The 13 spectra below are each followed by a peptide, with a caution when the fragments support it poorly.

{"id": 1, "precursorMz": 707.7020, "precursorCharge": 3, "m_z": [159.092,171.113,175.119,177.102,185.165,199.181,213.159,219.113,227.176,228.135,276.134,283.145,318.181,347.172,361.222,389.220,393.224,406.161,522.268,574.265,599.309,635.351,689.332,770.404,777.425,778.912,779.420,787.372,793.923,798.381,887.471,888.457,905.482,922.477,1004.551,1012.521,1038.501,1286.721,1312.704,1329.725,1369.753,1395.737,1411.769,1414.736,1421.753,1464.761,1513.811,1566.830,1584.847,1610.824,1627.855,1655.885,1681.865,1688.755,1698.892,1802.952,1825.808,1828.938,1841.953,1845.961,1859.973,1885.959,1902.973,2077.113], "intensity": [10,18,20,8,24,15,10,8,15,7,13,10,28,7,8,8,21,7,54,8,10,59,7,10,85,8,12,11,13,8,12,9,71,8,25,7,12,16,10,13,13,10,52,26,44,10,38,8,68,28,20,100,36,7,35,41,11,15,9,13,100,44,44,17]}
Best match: VAAPTTGGEK(carb)KNPFAWFTR
Assignment confidence: 0.15
Not ruled out: VAAPTTGGEKK(carb)NPFAWFTR 0.10; none of these 0.75
Too few site-determining ions to place the modification firmly.
Annotated peaks (best match): 175.119: y1 +R; 1038.501: y8; 1681.865: y14; 171.113: b2 +VA; 599.309: b12(2+); 1698.892: b16; 1845.961: b17 +F; 1828.938: b17-NH3; 159.092: immonium W

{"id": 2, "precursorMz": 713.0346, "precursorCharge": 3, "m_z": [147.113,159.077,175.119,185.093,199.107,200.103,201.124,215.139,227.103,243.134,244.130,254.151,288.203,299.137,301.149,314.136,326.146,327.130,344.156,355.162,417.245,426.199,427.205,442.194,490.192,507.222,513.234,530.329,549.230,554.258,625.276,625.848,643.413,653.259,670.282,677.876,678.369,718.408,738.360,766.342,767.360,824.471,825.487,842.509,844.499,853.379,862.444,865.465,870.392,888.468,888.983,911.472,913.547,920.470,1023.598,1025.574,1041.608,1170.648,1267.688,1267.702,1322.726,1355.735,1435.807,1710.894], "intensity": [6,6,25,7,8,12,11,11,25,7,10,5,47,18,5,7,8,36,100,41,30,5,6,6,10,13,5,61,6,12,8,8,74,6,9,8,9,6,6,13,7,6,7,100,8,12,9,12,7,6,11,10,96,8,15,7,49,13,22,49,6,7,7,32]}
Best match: DGK(carb)YYLSPEQAQAILELR
Assignment confidence: 0.80
Not ruled out: (carb)-DGKYYLSPEQAQAILELR 0.10
Too few site-determining ions to place the modification firmly.
Annotated peaks (best match): 175.119: y1 +R; 288.203: y2 +L; 417.245: y3 +E; 530.329: y4 +L; 643.413: y5 +I; 842.509: y7 +QA; 913.547: y8 +A; 1041.608: y9 +Q; 1170.648: y10 +E; 1267.702: y11 +P; 677.876: y12(2+) +S; 344.156: b3 +DGK(carb); 507.222: b4 +Y; 670.282: b5 +Y; 870.392: b7 +LS; 825.487: y7-NH3; 1023.598: y9-H2O; 888.468: y15-H2O(2+); 326.146: b3-H2O; 327.130: b3-NH3; 490.192: b4-NH3; 653.259: b5-NH3; 766.342: b6-NH3; 853.379: b7-NH3; 185.093: internal SP; 199.107: internal PE-CO; 200.103: internal QA; 201.124: internal LS; 215.139: internal LE-CO; 227.103: internal PE; 243.134: internal LE; 314.136: internal SPE; 355.162: internal PEQ; 426.199: internal PEQA; 442.194: internal SPEQ; 554.258: internal PEQAQ

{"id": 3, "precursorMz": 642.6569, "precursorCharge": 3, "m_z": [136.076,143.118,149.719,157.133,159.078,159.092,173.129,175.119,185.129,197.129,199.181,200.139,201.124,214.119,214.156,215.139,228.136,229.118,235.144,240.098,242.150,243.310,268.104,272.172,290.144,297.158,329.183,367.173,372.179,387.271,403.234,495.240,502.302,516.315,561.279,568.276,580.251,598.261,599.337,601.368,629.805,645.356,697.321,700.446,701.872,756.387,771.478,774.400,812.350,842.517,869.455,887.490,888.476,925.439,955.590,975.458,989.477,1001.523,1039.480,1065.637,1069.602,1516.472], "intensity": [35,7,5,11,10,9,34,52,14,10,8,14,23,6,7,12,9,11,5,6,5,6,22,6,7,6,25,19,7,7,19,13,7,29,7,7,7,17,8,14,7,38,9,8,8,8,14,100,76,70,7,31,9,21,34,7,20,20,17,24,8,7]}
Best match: (carb)-SHVSGSVDLNLEELIDR
Assignment confidence: 0.80
Not ruled out: none of these 0.20
Annotated peaks: 175.119: y1 +R; 290.144: y2 +D; 403.234: y3 +I; 516.315: y4 +L; 645.356: y5 +E; 774.400: y6 +E; 887.490: y7 +L; 1001.523: y8 +N; 268.104: b2 +(carb)-SH; 367.173: b3 +V; 598.261: b6 +SGS; 697.321: b7 +V; 812.350: b8 +D; 925.439: b9 +L; 1039.480: b10 +N; 756.387: y6-H2O; 580.251: b6-H2O; 568.276: b11-NH3(2+); 200.139: internal LN-CO; 201.124: internal DL-CO; 228.136: internal LN; 229.118: internal DL; 372.179: internal LEE

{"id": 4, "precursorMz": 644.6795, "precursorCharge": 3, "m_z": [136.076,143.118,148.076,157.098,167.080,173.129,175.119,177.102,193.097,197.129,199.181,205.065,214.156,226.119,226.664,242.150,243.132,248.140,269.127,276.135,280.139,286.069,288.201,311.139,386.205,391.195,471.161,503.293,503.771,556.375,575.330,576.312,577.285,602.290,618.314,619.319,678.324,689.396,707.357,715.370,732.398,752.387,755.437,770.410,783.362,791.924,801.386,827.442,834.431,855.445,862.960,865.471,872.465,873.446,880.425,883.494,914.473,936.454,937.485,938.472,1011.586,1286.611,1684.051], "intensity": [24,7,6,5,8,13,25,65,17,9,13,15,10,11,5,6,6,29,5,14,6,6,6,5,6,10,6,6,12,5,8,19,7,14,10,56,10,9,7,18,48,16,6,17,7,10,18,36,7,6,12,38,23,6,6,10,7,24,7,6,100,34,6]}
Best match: QILEQTGLLGM(ox)IGK(carb)SER
Assignment confidence: 0.90
PTMs: oxidation on M11 and carbamylation on K14 | Calculated monoisotopic mass: 1931.0146 Da | Intensity explained: 33% | Backbone bonds with an ion: 8 of 16 | Order taken from the database: Q1-I2, L3-G7, G10-M11, G13-K14, S15-E16
Annotated peaks: 175.119: y1 +R; 391.195: y3 +SE; 619.319: y5 +GK(carb); 732.398: y6 +I; 936.454: y8 +GM(ox); 242.150: b2 +QI; 770.410: b7; 883.494: b8 +L; 602.290: y5-NH3; 715.370: y6-NH3; 872.465: y8-CH4SO; 752.387: b7-H2O; 865.471: b8-H2O; 214.156: a2

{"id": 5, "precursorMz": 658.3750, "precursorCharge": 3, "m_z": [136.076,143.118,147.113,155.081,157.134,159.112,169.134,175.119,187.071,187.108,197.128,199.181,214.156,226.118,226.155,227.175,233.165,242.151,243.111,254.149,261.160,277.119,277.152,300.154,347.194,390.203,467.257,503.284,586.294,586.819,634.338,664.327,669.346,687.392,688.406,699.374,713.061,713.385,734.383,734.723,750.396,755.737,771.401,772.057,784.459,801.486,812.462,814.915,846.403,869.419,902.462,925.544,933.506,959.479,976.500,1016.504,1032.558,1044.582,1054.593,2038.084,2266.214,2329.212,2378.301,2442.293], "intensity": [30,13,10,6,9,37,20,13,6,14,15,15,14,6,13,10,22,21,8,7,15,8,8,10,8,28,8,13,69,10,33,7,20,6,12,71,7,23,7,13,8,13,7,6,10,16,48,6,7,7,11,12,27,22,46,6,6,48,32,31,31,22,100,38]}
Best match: unidentified

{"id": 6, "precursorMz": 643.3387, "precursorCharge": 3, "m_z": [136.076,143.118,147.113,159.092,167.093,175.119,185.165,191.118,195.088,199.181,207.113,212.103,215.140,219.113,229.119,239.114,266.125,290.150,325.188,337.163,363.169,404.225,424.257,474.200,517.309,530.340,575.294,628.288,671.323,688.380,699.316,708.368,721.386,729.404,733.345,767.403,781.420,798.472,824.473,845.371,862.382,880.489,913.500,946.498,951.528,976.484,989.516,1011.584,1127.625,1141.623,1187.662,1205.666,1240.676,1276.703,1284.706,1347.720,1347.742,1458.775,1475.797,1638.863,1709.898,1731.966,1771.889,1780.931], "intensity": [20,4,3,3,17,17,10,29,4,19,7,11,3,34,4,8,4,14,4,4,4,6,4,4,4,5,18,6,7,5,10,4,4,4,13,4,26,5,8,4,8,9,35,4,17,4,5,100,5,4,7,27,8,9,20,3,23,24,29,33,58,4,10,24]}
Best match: FAAYQAAH(cam)PELAAELLR
Assignment confidence: 0.75
Not ruled out: none of these 0.25
Annotated peaks: 175.119: y1 +R; 1011.584: y9; 1205.666: y10 +H(cam); 1276.703: y11 +A; 1347.742: y12 +A; 1475.797: y13 +Q; 1638.863: y14 +Y; 1709.898: y15 +A; 1780.931: y16 +A; 219.113: b2 +FA; 290.150: b3 +A; 1187.662: y10-H2O; 1458.775: y13-NH3; 729.404: y13-H2O(2+); 191.118: a2; 266.125: internal AH(cam); 337.163: internal AAH(cam); 363.169: internal AYQ; 136.076: immonium Y

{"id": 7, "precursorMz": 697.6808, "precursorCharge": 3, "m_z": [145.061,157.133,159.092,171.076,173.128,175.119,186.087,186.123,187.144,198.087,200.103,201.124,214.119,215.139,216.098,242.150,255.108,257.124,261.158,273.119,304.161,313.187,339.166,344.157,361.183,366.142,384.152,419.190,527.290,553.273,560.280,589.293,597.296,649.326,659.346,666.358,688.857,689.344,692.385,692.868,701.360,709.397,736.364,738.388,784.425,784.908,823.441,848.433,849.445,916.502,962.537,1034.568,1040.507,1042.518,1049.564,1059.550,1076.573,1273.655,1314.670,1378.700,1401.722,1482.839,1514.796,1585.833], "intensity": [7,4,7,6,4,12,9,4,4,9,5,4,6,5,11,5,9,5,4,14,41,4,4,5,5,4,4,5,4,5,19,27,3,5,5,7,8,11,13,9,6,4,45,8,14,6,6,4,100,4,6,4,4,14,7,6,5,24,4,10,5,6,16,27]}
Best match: (cam)-GASGQALQNMNILFGLDER
Assignment confidence: 0.30
Not ruled out: GASGQALQNM(cam)NILFGLDER 0.20; none of these 0.50
Too few site-determining ions to place the modification firmly.
Annotated peaks (best match): 175.119: y1 +R; 304.161: y2 +E; 419.190: y3 +D; 589.293: y5 +GL; 736.364: y6 +F; 849.445: y7 +L; 962.537: y8 +I; 1076.573: y9 +N; 186.087: b2 +(cam)-GA; 273.119: b3 +S; 1059.550: y9-NH3; 255.108: b3-H2O; 145.061: internal SG; 198.087: internal ASG-H2O; 200.103: internal QA; 216.098: internal ASG; 242.150: internal LQ; 257.124: internal GQA; 261.158: internal LF; 313.187: internal QAL; 344.157: internal ASGQ

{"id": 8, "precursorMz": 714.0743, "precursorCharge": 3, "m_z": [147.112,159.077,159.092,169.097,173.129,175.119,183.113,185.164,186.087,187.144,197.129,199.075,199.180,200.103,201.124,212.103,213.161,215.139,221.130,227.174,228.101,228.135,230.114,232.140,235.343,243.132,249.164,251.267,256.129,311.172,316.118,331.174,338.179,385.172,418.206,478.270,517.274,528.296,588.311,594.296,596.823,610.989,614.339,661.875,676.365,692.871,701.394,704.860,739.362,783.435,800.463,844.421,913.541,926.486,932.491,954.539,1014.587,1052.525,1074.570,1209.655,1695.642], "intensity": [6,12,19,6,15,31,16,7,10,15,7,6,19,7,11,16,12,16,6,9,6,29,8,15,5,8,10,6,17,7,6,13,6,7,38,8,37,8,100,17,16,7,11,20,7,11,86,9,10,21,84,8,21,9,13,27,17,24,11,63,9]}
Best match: SVRPETLK(carb)TATLVLAVGEGR
Assignment confidence: 0.90
PTMs: carbamylation on K8 | Calculated monoisotopic mass: 2139.2012 Da | Intensity explained: 62% | Backbone bonds with an ion: 12 of 19 | Order taken from the database: S1-L7, G17-E18
Annotated peaks: 175.119: y1 +R; 232.140: y2 +G; 418.206: y4 +GE; 517.274: y5 +V; 588.311: y6 +A; 701.394: y7 +L; 800.463: y8 +V; 913.541: y9 +L; 1014.587: y10 +T; 783.435: b7; 954.539: b8 +K(carb); 528.296: b9(2+) +T; 614.339: b11(2+) +AT; 169.097: b2-H2O; 1209.655: b11-H2O; 661.875: b12-H2O(2+); 185.164: internal LV-CO; 187.144: internal TL-CO; 197.129: internal TL-H2O; 213.161: internal LV; 215.139: internal TL; 228.135: internal AVG

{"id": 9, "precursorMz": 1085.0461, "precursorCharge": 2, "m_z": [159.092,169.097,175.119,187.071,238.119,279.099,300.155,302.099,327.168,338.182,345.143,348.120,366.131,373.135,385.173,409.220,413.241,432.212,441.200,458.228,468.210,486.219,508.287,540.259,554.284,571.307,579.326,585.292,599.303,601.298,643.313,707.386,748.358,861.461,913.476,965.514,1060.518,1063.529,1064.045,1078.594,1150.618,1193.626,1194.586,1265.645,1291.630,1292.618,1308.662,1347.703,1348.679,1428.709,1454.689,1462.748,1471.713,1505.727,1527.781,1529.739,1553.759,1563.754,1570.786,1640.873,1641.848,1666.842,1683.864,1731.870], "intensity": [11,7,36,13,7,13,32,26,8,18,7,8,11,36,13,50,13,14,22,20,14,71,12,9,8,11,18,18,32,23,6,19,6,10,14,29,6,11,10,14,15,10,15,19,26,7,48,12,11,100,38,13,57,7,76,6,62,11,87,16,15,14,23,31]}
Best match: GEDALIVYDDLSK(carb)QAVAYR
Assignment confidence: 0.90
PTMs: carbamylation on K13 | Calculated monoisotopic mass: 2168.0750 Da | Intensity explained: 59% | Backbone bonds with an ion: 16 of 18 | Order taken from the database: G1-E2, S12-K13
Annotated peaks: 175.119: y1 +R; 338.182: y2 +Y; 409.220: y3 +A; 508.287: y4 +V; 579.326: y5 +A; 707.386: y6 +Q; 965.514: y8 +SK(carb); 1078.594: y9 +L; 1193.626: y10 +D; 1308.662: y11 +D; 1471.713: y12 +Y; 1570.786: y13 +V; 1683.864: y14 +I; 187.071: b2 +GE; 302.099: b3 +D; 373.135: b4 +A; 486.219: b5 +L; 599.303: b6 +I; 861.461: y7-NH3; 1454.689: y12-NH3; 1553.759: y13-NH3; 1666.842: y14-NH3; 468.210: b5-H2O; 345.143: a4; 458.228: a5; 571.307: a6; 279.099: internal YD; 300.155: internal DAL; 413.241: internal DALI

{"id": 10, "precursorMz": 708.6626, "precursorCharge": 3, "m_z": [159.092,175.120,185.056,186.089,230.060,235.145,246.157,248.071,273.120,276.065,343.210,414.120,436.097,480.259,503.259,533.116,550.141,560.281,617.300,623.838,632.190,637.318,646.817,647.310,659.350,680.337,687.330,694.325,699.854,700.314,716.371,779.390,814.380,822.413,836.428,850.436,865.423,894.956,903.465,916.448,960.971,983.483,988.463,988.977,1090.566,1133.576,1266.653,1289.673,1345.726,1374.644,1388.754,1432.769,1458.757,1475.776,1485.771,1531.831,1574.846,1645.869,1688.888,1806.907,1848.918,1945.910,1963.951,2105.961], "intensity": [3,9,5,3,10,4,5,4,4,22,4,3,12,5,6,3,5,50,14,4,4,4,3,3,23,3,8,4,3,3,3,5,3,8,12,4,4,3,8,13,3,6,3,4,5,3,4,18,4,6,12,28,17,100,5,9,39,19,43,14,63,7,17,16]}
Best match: none found

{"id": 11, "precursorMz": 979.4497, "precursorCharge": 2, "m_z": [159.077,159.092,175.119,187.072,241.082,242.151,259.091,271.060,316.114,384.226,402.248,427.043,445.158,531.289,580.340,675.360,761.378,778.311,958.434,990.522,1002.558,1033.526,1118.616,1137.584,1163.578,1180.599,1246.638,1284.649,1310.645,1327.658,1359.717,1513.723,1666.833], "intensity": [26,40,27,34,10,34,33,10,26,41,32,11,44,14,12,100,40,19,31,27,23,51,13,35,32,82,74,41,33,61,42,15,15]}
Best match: DAEEWFFTK(carb)TEELNR
Assignment confidence: 0.90
PTMs: carbamylation on K9 | Calculated monoisotopic mass: 1956.8854 Da | Intensity explained: 55% | Backbone bonds with an ion: 10 of 14 | Order taken from the database: D1-A2, T8-K9, T10-E11, L13-N14
Annotated peaks: 175.119: y1 +R; 402.248: y3 +LN; 531.289: y4 +E; 761.378: y6 +TE; 1033.526: y8 +TK(carb); 1180.599: y9 +F; 1327.658: y10 +F; 1513.723: y11 +W; 187.072: b2 +DA; 316.114: b3 +E; 445.158: b4 +E; 778.311: b6 +WF; 1163.578: y9-NH3; 1310.645: y10-NH3; 159.077: a2; 241.082: internal EE-H2O; 259.091: internal EE; 159.092: immonium W

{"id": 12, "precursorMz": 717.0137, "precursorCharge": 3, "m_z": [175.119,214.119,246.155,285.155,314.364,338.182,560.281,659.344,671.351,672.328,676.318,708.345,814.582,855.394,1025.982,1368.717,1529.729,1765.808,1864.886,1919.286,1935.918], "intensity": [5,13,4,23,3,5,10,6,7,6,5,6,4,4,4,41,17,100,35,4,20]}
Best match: unassigned

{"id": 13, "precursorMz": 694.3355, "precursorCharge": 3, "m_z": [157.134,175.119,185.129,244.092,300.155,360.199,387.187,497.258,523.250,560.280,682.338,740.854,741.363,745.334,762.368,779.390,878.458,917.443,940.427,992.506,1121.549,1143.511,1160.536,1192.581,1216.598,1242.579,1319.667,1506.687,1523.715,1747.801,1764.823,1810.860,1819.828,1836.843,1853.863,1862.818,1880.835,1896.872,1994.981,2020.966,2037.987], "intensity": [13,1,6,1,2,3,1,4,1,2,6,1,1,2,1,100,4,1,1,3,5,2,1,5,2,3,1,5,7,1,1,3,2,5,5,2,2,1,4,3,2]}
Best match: AIDW(diox)AQGQASARHPAGQER
Assignment confidence: 0.35
Not ruled out: none of these 0.65
Annotated peaks: 175.119: y1 +R; 560.280: y5; 1896.872: y17; 185.129: b2 +AI; 300.155: b3 +D; 1764.823: y16-NH3; 940.427: y17-NH3(2+); 157.134: a2

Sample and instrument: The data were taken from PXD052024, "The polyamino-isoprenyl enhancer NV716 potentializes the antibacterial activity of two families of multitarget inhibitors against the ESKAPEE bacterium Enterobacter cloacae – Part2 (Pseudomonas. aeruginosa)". Sample species: Pseudomonas aeruginosa BWHPSA046. Enzyme used for proteolysis: trypsin. For these measurements the instrument was Q Exactive Plus. Fragments with a clear isotope pattern were recalculated as singly charged ions.